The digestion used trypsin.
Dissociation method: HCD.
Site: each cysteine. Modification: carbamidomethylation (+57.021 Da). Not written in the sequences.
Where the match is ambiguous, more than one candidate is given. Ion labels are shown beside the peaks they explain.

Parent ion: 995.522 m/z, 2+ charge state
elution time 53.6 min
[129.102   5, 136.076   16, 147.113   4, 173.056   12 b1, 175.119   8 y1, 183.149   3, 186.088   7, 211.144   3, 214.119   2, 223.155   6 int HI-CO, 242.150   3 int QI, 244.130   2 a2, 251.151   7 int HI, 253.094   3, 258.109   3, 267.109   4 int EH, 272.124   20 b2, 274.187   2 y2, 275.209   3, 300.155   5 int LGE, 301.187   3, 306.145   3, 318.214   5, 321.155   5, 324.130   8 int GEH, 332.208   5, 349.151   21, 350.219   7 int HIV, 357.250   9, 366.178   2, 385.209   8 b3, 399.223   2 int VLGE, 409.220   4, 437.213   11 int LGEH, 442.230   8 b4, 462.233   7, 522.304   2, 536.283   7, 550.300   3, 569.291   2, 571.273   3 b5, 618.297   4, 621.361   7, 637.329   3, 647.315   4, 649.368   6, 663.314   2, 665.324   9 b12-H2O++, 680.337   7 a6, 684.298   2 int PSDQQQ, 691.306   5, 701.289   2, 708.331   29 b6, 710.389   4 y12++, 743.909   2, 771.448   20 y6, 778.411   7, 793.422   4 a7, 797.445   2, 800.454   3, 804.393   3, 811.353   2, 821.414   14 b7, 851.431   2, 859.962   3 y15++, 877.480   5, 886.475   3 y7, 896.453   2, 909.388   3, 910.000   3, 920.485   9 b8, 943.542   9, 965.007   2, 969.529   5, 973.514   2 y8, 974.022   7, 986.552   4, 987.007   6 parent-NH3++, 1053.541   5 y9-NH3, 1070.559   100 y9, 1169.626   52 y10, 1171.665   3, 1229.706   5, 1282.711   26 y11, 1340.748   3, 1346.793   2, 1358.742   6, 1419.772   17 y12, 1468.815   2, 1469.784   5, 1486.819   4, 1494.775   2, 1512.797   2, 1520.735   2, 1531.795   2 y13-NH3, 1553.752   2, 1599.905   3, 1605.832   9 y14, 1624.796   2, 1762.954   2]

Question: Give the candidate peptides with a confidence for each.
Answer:
1) [+43.0058]-EVLGEHIVPSDQQQIVR: firm